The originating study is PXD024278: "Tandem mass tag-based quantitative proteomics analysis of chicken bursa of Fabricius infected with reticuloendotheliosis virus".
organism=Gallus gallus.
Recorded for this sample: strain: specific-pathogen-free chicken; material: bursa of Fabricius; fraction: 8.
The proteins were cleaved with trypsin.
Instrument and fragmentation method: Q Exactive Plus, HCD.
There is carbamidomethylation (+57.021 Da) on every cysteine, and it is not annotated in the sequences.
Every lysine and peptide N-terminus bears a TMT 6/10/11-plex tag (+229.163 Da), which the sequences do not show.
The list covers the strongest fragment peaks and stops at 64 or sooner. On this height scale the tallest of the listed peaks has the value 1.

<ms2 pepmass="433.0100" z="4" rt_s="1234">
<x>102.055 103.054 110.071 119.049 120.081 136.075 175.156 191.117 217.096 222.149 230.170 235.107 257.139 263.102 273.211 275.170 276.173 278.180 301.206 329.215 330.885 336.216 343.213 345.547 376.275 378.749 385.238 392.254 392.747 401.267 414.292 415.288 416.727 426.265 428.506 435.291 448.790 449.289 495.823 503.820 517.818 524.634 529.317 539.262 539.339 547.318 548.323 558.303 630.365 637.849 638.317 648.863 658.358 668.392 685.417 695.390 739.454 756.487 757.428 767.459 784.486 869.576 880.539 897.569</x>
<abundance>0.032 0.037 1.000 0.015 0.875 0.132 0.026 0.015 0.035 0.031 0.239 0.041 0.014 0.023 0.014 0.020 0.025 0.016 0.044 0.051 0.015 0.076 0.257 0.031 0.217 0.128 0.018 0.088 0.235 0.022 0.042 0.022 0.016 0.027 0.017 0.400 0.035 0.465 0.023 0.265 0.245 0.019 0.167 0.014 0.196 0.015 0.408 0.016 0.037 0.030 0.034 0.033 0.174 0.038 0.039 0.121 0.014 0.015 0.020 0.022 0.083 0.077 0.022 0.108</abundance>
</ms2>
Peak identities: 102.055: immonium E | 110.071: immonium H | 120.081: immonium F | 222.149: b2 2+ | 230.170: cleaved tag | 235.107: FD-CO internal | 263.102: FD internal | 343.213: b4 2+ | 345.547: b7 3+ | 376.275: y1 | 392.747: b5 2+ | 415.288: y2-H2O | 416.727: y5 2+ | 426.265: b2-NH3 | 428.506: precursor-H2O 4+ | 449.289: b6 2+ | 517.818: b7 2+ | 548.323: y3 | 648.863: b9 2+ | 668.392: b4-NH3 | 685.417: b4 | 695.390: y4 | 756.487: a5 | 767.459: b5-NH3 | 784.486: b5 | 869.576: a6 | 880.539: b6-NH3 | 897.569: b6
Top candidate: GRLEVLHFDGK
Match probability: 99%
Elemental formula: C73[13C]8H131N19[15N]2O20; Calculated monoisotopic mass: 1728.0088 Da; Error: +1.2 ppm; Cleavages seen: 8 of 10; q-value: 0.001; Taxon: Gallus gallus; Residues the ladder does not order: G1-R2, L3-E4